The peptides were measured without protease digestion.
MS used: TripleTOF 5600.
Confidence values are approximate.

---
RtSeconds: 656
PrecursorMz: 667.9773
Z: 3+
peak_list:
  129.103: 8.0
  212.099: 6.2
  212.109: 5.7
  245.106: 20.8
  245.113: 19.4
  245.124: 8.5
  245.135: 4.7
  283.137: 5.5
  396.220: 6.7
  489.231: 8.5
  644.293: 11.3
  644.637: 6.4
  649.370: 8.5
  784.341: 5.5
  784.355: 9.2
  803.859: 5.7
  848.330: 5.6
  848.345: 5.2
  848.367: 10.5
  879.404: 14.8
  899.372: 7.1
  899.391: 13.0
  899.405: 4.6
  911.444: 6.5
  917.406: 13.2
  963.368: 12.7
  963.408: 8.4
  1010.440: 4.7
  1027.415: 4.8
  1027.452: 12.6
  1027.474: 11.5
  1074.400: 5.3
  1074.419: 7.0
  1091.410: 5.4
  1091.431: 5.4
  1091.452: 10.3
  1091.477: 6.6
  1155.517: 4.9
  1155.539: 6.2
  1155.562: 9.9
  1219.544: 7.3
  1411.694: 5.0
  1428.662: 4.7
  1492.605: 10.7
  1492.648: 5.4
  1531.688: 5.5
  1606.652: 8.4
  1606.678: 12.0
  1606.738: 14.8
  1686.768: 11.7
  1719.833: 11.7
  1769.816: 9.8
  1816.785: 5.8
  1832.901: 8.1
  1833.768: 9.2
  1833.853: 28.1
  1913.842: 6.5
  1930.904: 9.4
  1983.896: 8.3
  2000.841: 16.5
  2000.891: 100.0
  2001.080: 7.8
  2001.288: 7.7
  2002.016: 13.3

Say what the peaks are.
245.11 y2, 283.14 b3, 396.22 b4, 644.29 y16^3, 784.36 y7-CH4SO, 803.86 y13^2, 848.37 y7, 879.40 b15^2, 899.39 y8-CH4SO, 917.41 y15^2, 963.37 y8, 1074.42 y9-NH3, 1091.45 y9, 1155.54 y10-CH4SO, 1219.54 y10, 1492.65 y12, 1606.68 y13, 1769.82 y15-CH4SO, 1816.79 y15-NH3, 1833.85 y15, 1913.84 y16-NH3, 1930.90 y16

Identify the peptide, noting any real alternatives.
{"APNLNSWKQDM(+15.99)ERGNPE": "confident"}